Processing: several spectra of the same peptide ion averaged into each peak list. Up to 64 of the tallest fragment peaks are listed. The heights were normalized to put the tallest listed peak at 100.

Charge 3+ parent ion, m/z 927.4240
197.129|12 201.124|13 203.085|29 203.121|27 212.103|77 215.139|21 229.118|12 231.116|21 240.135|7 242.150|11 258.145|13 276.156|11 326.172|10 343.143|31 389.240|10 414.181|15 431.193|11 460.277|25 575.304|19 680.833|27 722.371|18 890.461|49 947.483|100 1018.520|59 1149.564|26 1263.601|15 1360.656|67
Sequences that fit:
1. AMMDGEANASVELTPNMAGPAFDALEK: 90%
Modifications: none
Share of listed intensity explained: 90%
Cleavages seen: 12 of 26
Species: Escherichia coli
Order taken from the database: A1-M2, M3-T14, P20-A21, E26-K27
Labelled peaks:
197.13 → internal LT-18
201.12 → internal VE-28
203.09 → b2
212.10 → internal PN
215.14 → internal LT
229.12 → internal VE
258.15 → y2-18
276.16 → y2
343.14 → internal PNM
389.24 → y3
414.18 → internal PNMA
431.19 → internal PAFD
460.28 → y4
575.30 → y5
680.83 → y13^2+
722.37 → y6
890.46 → y8
947.48 → y9
1018.52 → y10
1149.56 → y11
1263.60 → y12
1360.66 → y13

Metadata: In terms of species, the sample is from Escherichia coli. Frag. method: HCD.